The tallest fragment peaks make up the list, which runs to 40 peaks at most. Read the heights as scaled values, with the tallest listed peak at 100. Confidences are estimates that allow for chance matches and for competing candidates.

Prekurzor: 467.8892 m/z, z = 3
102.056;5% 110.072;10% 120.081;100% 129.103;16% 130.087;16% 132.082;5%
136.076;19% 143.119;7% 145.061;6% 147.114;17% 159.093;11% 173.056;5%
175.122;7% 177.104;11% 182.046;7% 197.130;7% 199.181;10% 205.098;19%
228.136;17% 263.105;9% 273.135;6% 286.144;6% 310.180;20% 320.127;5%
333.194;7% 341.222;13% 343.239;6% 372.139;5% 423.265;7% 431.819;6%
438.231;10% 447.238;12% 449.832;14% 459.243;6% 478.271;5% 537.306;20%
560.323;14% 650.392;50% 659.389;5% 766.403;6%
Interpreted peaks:
mz,ion
110.07,imm. H
129.10,y1-H2O
130.09,y1-NH3
147.11,y1
159.09,imm. W
333.19,y2
372.14,b6 2+
447.24,y3
560.32,y4
659.39,y5
Candidate: DM(ox)DHLDVINWK (high)
Matched intensity: 21%
Cleavages seen: 5 of 10
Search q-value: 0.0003
Protein's organism: Saccharomyces cerevisiae
Observed mass: 1400.646 Da
Probably co-isolated: DGIINLYK/2 at m/z 468.27, with b2 173.06, b3 286.14, y2 310.18, y3 423.27, y4 537.31, y5 650.39

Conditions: Sample source (organism): Saccharomyces cerevisiae. Conditions of this sample: material: mitochondria; genotype: fmp40 deletion; method: Orbitrap Exploris 480, DDA positive mode. Proteins were subjected to digestion with trypsin. Fragmentation method: HCD.